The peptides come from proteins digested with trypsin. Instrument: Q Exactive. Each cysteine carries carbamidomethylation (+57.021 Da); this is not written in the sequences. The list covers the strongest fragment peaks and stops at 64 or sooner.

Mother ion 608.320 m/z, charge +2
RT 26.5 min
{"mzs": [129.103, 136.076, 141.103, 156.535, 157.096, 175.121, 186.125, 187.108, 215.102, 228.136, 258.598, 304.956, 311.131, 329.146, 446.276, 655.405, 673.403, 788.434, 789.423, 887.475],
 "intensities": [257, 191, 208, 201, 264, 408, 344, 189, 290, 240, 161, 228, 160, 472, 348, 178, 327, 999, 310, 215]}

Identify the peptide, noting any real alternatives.
- VDNVDNLTVAR (0.99)

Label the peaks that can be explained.
175.12 is y1, 187.11 is a2, 215.10 is b2, 228.14 is int NL, 311.13 is b3-H2O, 329.15 is b3, 446.28 is y4, 655.41 is y6-H2O, 673.40 is y6, 788.43 is y7

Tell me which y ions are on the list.
y1, y4, y6 and y7.

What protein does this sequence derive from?
Probable serine protease HtrA1 (htrA1, O06291), residues 312 to 322.

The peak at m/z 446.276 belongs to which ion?
For m/z 446.276, the assignment is y4: the last 4 residues (TVAR), charge 1+.